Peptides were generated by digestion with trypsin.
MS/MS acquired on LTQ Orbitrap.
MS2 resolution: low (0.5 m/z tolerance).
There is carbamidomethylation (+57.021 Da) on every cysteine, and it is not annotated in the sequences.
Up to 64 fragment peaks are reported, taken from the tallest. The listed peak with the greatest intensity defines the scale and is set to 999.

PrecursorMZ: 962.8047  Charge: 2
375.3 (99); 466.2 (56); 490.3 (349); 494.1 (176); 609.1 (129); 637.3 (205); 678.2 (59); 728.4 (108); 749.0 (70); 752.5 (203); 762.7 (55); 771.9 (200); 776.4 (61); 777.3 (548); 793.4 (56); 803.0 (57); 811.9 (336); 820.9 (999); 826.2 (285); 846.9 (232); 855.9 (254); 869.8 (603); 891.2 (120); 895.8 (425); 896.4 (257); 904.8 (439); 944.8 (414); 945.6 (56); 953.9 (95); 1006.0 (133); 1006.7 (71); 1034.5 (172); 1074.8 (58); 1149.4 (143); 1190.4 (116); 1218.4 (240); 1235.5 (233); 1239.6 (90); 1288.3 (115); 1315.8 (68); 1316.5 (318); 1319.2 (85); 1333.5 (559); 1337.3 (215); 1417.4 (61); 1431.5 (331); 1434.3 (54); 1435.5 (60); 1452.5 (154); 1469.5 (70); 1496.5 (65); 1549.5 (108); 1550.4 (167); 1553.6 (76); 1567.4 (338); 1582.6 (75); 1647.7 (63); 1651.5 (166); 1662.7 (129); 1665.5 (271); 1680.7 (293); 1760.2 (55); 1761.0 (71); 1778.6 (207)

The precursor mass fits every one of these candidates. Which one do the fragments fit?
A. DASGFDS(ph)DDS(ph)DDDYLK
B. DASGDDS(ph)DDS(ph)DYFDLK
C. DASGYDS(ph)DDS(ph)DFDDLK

C fits best. Match counts for b and y ions: 6 for A, 9 for B and 22 for C.

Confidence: 0.99
Identified fragments: 375.3 -> y3; 490.3 -> y4; 637.3 -> y5; 752.5 -> y6; 1034.5 -> y8; 1149.4 -> y9; 1316.5 -> y10; 1431.5 -> y11; 1651.5 -> y13; 826.2 -> y13++; 869.8 -> y14++; 494.1 -> b5; 609.1 -> b6; 776.4 -> b7; 891.2 -> b8; 1288.3 -> b11; 1435.5 -> b12; 1550.4 -> b13; 1665.5 -> b14; 1778.6 -> b15; 1218.4 -> y10-H3PO4; 1333.5 -> y11-H3PO4; 1496.5 -> y12-H3PO4; 749.0 -> y12-H3PO4++; 1553.6 -> y13-H3PO4; 777.3 -> y13-H3PO4++; 820.9 -> y14-H3PO4++; 896.4 -> y15-H2O++; 678.2 -> b7-H3PO4; 793.4 -> b8-H3PO4; 1190.4 -> b11-H3PO4; 1337.3 -> b12-H3PO4; 1417.4 -> b12-H2O; 1452.5 -> b13-H3PO4; 1567.4 -> b14-H3PO4; 1680.7 -> b15-H3PO4; 466.2 -> a5; 953.9 -> precursor-H2O++